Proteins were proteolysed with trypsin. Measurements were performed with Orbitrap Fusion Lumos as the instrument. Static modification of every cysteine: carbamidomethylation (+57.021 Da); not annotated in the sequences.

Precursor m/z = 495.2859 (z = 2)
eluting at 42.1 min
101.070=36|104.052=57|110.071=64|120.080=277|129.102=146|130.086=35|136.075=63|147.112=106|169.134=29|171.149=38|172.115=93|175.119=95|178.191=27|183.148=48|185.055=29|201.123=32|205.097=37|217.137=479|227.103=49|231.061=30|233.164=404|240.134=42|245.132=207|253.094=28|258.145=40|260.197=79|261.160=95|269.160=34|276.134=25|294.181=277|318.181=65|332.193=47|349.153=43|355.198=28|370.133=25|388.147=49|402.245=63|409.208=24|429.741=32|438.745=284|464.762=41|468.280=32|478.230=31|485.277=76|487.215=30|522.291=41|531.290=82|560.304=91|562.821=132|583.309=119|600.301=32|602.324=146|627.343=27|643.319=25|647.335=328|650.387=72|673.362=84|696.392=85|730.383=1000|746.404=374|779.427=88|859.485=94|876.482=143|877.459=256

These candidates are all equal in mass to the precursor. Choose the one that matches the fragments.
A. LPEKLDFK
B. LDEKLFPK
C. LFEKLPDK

Best fit: A

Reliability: 99%
Annotation: F immonium 120.08 | y(1)-H2O 129.10 | y(1)-NH3 130.09 | y(1) 147.11 | a(2) 183.15 | y(2) 294.18 | internal PEK 355.20 | y(3) 409.21 | y(7)-H2O(2+) 429.74 | y(7)(2+) 438.75 | b(4) 468.28 | y(4) 522.29 | internal PEKLD 583.31 | y(5) 650.39 | b(6) 696.39 | y(6) 779.43 | y(7) 876.48
Likely also present: LFGAAEVQR, 2+, precursor 495.77. Ions: y(1) 175.12 | b(2) 261.16 | b(3) 318.18 | y(3) 402.25 | y(4) 531.29 | y(5) 602.32 | y(6) 673.36 | y(7) 730.38